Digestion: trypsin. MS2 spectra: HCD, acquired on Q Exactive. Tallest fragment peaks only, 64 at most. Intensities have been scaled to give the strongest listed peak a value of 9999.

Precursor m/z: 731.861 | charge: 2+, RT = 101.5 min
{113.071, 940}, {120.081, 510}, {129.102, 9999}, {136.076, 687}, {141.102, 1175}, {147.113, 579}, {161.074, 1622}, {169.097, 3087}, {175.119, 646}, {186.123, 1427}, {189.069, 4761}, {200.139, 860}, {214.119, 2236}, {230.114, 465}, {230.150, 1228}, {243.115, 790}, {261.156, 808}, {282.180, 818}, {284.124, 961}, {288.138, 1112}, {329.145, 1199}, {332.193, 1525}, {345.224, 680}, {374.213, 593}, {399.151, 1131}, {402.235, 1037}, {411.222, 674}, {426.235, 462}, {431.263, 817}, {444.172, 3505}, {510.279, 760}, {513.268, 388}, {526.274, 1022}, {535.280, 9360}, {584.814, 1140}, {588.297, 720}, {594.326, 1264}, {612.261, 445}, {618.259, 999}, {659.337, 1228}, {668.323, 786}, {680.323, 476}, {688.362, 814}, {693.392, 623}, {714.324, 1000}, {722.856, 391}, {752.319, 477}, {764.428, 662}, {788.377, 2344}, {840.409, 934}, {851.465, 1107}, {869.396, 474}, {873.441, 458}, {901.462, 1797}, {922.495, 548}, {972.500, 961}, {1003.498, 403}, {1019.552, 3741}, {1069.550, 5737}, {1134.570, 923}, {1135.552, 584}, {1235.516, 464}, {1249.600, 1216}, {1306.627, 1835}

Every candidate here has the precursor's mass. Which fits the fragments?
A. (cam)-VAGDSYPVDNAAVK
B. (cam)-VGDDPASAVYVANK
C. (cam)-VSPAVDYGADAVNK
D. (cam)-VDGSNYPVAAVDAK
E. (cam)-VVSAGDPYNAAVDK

Answer: B ((cam)-VGDDPASAVYVANK). Matched b and y fragment ions: 2 for A, 20 for B, 4 for C, 4 for D and 2 for E.

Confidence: probable, 85%
What each peak is: 129.102 a1, 136.076 Imm-Y, 141.102 internal-PA-CO, 147.113 y1, 169.097 internal-PA, 186.123 a2, 214.119 b2, 230.114 internal-ASA, 261.156 y2, 284.124 internal-DPA, 329.145 b3, 332.193 y3, 399.151 internal-DDPA, 426.235 y8²⁺, 431.263 y4, 444.172 b4, 510.279 y10²⁺, 594.326 y5, 612.261 b6, 693.392 y6, 722.856 p-H2O²⁺, 752.319 b8-H2O, 764.428 y7, 851.465 y8, 869.396 b9, 922.495 y9, 1019.552 y10, 1134.570 y11, 1249.600 y12, 1306.627 y13